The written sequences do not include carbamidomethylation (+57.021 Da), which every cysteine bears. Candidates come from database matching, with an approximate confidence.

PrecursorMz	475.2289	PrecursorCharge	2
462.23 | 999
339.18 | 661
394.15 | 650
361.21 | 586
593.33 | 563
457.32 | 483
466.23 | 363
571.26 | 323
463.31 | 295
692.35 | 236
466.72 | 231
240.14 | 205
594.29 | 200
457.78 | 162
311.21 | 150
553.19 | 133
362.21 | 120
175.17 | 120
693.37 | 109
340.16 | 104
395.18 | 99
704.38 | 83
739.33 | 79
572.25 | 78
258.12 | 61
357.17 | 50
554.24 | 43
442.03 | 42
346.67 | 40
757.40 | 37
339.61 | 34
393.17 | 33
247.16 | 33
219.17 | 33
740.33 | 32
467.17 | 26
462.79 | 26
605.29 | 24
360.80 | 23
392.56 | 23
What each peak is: 462.23 y3, 339.18 b3-H2O, 361.21 y2, 593.33 y4, 466.23 p-H2O 2+, 571.26 b5-H2O, 692.35 y5, 240.14 b2-H2O, 594.29 y4 13C, 362.21 y2 13C, 175.17 y1, 693.37 y5 13C, 258.12 b2, 357.17 b3, 346.67 y5 2+, 757.40 b6-H2O
Sequence: EQVMTWR
How sure: confident
Modifications: none
Theoretical neutral mass: 948.4487 Da
Error: -5.8 ppm
Matched intensity: 62%
Cleavages seen: 5 of 6
Precursor neutral mass: 948.443 Da
Stretches of unproven order: E1-Q2

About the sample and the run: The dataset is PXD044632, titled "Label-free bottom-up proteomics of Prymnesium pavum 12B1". Derived from Prymnesium parvum. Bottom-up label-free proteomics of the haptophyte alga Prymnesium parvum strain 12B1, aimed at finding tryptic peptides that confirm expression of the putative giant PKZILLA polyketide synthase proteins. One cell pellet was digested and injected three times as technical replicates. Peptides were produced with trypsin as the protease. Mass spectrometer Orbitrap Fusion, fragmentation CID. Fragment masses are of low resolution, good to about 0.5 m/z.